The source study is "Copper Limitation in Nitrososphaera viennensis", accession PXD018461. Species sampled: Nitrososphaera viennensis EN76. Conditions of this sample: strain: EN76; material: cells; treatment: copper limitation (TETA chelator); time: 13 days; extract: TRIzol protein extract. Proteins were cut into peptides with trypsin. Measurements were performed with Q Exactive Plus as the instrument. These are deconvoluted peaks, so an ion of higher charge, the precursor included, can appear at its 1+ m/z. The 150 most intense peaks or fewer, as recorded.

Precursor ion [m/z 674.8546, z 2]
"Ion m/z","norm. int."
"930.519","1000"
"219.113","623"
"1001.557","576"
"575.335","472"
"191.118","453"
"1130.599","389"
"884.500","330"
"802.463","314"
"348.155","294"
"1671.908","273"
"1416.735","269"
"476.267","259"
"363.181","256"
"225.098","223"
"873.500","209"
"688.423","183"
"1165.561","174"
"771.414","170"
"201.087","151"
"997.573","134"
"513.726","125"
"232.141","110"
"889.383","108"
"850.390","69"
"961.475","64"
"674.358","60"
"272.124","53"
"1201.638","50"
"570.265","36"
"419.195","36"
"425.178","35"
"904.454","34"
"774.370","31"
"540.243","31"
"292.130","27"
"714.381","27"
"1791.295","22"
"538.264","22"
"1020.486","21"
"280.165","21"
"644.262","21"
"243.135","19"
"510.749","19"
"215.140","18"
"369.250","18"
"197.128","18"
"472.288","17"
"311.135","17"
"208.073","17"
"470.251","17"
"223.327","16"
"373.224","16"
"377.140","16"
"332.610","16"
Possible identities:
1. FAEAGANIVIMGR [99%]
Mods: none
Molecular formula: C59H97N17O17S
Calculated monoisotopic mass: 1347.6969 Da
Error: -1.7 ppm
Matched intensity: 69%
Cleavages seen: 11 of 12
Source protein: Glucose/ribitol dehydrogenase family protein (sdr-1, A0A060HH82)
Location: 29-41
Protein's organism: Nitrososphaera viennensis
Residues the ladder does not order: G12-R13
Labelled peaks: 232.141 y_2 +GR, 363.181 y_3 +M, 476.267 y_4 +I, 575.335 y_5 +V, 688.423 y_6 +I, 802.463 y_7 +N, 873.500 y_8 +A, 930.519 y_9 +G, 1001.557 y_10 +A, 1130.599 y_11 +E, 1201.638 y_12 +A, 219.113 b_2 +FA, 348.155 b_3 +E, 419.195 b_4 +A, 774.370 b_8, 644.262 b_7-NH3, 191.118 a_2, 201.087 int AE, 272.124 int AEA